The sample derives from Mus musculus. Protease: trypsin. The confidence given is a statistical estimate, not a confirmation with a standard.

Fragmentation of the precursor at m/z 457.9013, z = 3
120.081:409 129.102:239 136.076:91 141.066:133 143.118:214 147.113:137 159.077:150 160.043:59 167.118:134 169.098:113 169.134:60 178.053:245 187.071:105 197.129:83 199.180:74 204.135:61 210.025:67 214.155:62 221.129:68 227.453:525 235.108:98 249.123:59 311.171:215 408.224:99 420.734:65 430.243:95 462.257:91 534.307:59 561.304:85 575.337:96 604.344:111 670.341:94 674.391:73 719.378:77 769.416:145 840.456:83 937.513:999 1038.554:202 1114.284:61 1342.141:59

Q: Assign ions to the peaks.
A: y1 +K = 147.113, y4 +SLD = 462.257, y6 +HA = 670.341, y7 +V = 769.416, y8 +A = 840.456, y8^2+ = 420.734, y9 +P = 937.513, y10 +T = 1038.554, b2 +AD = 187.071, y1-H2O = 129.102, a2 = 159.077, internal PA = 169.098, internal FT-CO = 221.129, internal FT = 249.123, immonium F = 120.081

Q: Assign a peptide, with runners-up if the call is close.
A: ADFTPAVHASLDK
Assignment confidence: 99%
Could also be: none